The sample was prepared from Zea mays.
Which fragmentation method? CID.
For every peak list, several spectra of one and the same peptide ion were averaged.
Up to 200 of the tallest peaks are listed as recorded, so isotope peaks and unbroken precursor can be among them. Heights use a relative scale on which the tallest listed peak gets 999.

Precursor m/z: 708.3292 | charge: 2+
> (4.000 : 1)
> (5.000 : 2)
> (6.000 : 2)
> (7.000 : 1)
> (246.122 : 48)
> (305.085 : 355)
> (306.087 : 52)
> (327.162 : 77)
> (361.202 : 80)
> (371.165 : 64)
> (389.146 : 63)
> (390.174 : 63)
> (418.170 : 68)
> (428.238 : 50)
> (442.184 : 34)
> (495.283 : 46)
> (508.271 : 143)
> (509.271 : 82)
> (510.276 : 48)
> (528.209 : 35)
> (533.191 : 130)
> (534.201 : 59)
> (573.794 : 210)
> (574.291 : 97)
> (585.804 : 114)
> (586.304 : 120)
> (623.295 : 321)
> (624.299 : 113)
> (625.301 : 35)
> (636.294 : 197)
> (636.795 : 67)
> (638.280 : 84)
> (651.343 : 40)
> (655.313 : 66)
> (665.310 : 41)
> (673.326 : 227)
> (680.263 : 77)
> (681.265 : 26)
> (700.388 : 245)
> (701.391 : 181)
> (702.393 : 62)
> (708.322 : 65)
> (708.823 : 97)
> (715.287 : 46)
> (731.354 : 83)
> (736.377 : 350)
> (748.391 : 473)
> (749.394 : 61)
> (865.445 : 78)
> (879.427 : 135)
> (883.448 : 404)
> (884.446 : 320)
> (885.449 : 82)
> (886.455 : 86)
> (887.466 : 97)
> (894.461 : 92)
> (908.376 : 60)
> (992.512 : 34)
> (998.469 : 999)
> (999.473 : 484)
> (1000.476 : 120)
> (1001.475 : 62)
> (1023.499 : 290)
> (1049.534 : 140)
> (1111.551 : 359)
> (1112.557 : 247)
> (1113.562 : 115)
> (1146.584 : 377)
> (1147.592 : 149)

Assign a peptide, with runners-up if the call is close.
SGC(cam)IDFLDFVDK
Confidence: 99%

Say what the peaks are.
b3+ = 305.085; b3+ M+1 = 306.087; y3+ = 361.202; int. C(cam)ID = 389.146; a4+ = 390.174; b4+ = 418.170; y4+ = 508.271; y4+ M+1 = 509.271; y4+ M+2 = 510.276; b5+ = 533.191; b5+ M+1 = 534.201; y5+ = 623.295; y5+ M+1 = 624.299; y5+ M+2 = 625.301; y10++ = 636.294; y10++ M+1 = 636.795; b6+ = 680.263; b6+ M+1 = 681.265; precursor++ = 708.322; precursor++ M+1 = 708.823; y6+ = 736.377; y7-H2O+ = 865.445; y7+ = 883.448; y7+ M+1 = 884.446; y7+ M+2 = 885.449; y7+ M+3 = 886.455; b8+ = 908.376; y8+ = 998.469; y8+ M+1 = 999.473; y8+ M+2 = 1000.476; y8+ M+3 = 1001.475; y9+ = 1111.551; y9+ M+1 = 1112.557; y9+ M+2 = 1113.562

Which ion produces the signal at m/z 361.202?
Ion y3+ is the peak at m/z 361.202: the last 3 residues (VDK), charge 1+.

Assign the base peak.
Identity of m/z 998.469: y8+ - the last 8 residues (DFLDFVDK), charge 1+.

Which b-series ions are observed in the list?
b3, b4, b5, b6 and b8.